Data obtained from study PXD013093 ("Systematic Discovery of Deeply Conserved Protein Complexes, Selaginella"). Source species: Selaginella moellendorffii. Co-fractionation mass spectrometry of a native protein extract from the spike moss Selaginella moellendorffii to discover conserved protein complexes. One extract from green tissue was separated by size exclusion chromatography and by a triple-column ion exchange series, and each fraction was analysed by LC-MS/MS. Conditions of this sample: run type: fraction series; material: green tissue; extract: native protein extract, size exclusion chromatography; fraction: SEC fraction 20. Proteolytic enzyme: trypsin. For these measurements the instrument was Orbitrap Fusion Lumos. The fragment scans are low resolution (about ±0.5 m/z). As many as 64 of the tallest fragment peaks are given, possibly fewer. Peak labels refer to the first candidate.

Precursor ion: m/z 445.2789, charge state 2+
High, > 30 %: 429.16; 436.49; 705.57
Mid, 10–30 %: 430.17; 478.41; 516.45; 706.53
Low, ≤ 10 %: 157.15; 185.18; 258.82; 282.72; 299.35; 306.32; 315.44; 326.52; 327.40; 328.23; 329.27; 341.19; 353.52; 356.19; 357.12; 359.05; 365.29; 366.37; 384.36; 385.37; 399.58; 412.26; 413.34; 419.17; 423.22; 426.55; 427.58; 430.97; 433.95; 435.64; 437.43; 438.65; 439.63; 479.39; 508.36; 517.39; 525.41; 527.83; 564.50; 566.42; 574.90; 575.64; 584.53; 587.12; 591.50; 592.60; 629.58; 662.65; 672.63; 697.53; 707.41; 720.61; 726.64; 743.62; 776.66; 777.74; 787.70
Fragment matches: 365.29 (y3+), 478.41 (y4+), 591.50 (y5+), 705.57 (y6+), 776.66 (y7+), 185.18 (b2+), 299.35 (b3+), 412.26 (b4+), 525.41 (b5+), 157.15 (a2+), 384.36 (a4+), 436.49 (p-H2O++), 366.37 (y3+ M+1), 479.39 (y4+ M+1), 592.60 (y5+ M+1), 706.53 (y6+ M+1), 777.74 (y7+ M+1)
Proposed sequence: LANILFAK
Posterior probability: 99%
Also possible: none in contention
Chemical formula: C43H72N10O10
Calculated mass: 888.5433 Da
Precursor error: -0.0 ppm
Bonds covered: 5 of 7
Measured neutral mass: 888.543 Da
Residues the ladder does not order: F6-K8